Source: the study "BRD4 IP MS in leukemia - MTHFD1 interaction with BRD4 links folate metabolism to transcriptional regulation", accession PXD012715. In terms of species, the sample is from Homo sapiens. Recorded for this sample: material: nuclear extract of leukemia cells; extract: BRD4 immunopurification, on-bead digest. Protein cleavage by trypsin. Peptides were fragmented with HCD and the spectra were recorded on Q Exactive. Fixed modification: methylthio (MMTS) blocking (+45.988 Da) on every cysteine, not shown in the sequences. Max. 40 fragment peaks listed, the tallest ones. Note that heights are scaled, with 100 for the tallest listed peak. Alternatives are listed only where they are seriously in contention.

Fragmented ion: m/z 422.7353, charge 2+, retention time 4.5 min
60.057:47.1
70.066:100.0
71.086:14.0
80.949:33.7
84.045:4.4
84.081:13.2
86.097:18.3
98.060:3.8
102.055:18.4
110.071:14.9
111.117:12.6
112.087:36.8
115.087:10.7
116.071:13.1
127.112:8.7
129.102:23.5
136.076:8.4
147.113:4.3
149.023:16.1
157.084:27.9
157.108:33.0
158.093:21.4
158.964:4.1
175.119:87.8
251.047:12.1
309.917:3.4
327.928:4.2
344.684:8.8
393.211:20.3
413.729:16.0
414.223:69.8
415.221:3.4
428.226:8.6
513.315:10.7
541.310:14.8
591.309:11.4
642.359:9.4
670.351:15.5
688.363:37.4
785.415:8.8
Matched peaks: 175.119 -> y1 +R; 591.309 -> y5; 688.363 -> y6 +P; 344.684 -> y6^2; 428.226 -> b4; 541.310 -> b5 +L; 670.351 -> b6 +E; 157.108 -> y1-H2O; 158.093 -> y1-NH3; 513.315 -> a5; 642.359 -> a6; 413.729 -> prec-H2O^2; 414.223 -> prec-NH3^2; 70.066 -> Imm-P; 84.045 -> Imm-E-H2O; 86.097 -> Imm-L/I; 102.055 -> Imm-E; 112.087 -> Imm-R-NH3
Likeliest peptide: RPSSLER - 99%
Elemental formula: C34H61N13O12
Monoisotopic mass: 843.4563 Da
Error: -0.3 ppm
Bonds covered: 5 of 6
Measured neutral mass: 843.456 Da
Residues the ladder does not order: none